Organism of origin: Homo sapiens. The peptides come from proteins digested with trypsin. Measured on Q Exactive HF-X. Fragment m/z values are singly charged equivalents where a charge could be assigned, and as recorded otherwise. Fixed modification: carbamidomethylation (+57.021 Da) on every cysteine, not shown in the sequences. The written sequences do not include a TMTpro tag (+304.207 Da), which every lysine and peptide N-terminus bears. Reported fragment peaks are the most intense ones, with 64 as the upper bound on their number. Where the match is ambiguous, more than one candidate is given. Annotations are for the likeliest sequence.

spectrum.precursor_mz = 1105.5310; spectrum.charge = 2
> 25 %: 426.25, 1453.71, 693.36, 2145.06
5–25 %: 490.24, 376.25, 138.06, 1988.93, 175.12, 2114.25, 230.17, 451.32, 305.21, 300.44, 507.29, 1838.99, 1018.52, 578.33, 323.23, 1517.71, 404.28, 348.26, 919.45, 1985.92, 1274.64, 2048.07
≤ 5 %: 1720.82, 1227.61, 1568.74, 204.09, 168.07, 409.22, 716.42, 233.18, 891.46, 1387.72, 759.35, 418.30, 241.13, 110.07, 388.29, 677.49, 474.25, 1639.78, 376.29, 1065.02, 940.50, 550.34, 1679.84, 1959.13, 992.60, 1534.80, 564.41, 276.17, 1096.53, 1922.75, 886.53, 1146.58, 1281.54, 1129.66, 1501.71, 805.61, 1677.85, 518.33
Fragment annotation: 426.25 is y4-CH4SO | 1453.71 is y13-CH4SO | 693.36 is b4 | 490.24 is y4 | 376.25 is b1 | 175.12 is y1 | 305.21 is whole tag | 507.29 is b2 | 1018.52 is b7 | 578.33 is b3 | 1517.71 is y13 | 348.26 is a1 | 919.45 is b6 | 1274.64 is b9 | 1720.82 is b13 | 1227.61 is y11-CH4SO | 1568.74 is y14-CH4SO | 891.46 is a6 | 1387.72 is b10 | 759.35 is y7-CH4SO | 1639.78 is y15-CH4SO | 550.34 is a3 | 1096.53 is parent-H2O++ | 1146.58 is b8
Putative IDs:
1) AMADPEVQQIMSDPAM(+15.99)R [98%]
Chemical formula: C85[13C]7H153N23[15N]2O31S3
Calculated monoisotopic mass: 2209.0502 Da
Intensity explained: 64%
Bonds covered: 11 of 16